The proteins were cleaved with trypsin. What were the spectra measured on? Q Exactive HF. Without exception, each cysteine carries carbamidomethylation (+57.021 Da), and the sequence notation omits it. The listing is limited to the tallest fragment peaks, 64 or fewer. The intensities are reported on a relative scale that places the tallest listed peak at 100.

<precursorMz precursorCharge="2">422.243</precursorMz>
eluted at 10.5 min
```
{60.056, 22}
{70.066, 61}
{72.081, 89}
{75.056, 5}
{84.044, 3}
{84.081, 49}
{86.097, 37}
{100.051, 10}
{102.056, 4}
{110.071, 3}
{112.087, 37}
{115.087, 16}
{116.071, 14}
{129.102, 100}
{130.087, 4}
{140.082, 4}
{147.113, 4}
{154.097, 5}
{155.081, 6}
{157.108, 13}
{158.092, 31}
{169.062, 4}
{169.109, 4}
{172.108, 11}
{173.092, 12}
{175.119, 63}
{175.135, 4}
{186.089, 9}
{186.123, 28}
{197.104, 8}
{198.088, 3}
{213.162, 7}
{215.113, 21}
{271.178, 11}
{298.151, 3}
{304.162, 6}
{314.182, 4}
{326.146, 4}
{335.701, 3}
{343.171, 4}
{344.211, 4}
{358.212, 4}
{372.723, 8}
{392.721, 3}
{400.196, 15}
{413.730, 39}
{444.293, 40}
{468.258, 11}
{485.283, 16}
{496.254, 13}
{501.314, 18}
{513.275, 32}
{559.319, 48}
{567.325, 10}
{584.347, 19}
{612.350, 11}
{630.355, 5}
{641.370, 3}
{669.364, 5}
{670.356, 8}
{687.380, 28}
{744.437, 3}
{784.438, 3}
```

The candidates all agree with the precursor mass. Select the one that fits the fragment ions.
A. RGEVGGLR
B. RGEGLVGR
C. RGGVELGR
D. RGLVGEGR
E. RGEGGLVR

Result: B, RGEGLVGR.

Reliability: almost certain, 99%
Peak labels: 72.081 -> imm V, 84.044 -> imm E-18, 86.097 -> imm L/I, 102.056 -> imm E, 112.087 -> imm R-17, 157.108 -> y1-18, 158.092 -> y1-17, 175.119 -> y1, 197.104 -> b2-17, 213.162 -> int LV, 215.113 -> y2-17, 314.182 -> y3-17, 326.146 -> b3-17, 343.171 -> b3, 400.196 -> b4, 413.730 -> precursor-17^2+, 444.293 -> y4, 485.283 -> a5, 496.254 -> b5-17, 501.314 -> y5, 513.275 -> b5, 584.347 -> a6, 612.350 -> b6, 630.355 -> y6, 641.370 -> a7, 669.364 -> b7, 670.356 -> y7-17, 687.380 -> y7